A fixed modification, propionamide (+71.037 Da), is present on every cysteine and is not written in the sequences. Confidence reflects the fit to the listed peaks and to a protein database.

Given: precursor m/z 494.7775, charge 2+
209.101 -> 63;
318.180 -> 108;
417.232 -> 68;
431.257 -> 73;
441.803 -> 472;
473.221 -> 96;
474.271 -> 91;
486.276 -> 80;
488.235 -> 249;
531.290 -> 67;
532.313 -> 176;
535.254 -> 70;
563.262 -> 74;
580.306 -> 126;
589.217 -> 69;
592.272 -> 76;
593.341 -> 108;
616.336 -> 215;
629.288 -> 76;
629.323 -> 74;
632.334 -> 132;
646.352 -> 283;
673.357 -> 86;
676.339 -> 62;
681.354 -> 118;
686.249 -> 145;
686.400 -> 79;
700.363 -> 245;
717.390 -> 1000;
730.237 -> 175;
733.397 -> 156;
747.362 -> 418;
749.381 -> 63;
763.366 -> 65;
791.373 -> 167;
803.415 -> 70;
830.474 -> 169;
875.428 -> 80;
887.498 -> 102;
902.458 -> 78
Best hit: TGIANTLGNK
Certainty: near certain, 99%
Not ruled out: n/a
Mods: none
Molecular formula: C41H73N13O15
Monoisotopic mass: 987.5349 Da
Intensity explained: 36%
Interpreted peaks: 318.180 = y3, 431.257 = y4, 532.313 = y5, 646.352 = y6, 717.390 = y7, 830.474 = y8, 887.498 = y9, 629.323 = y6-NH3, 700.363 = y7-NH3

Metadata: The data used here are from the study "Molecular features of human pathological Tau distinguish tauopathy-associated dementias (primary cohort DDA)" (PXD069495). Sample organism: Homo sapiens. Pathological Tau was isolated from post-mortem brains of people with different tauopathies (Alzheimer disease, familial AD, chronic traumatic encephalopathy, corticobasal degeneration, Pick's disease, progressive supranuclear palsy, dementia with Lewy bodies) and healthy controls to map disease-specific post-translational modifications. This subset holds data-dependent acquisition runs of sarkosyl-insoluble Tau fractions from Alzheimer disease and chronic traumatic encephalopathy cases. Sample details: material: cerebral cortex; clinical group: Alzheimer disease; extract: sarkosyl-insoluble fraction. Proteins were proteolysed with trypsin. Run on timsTOF Pro.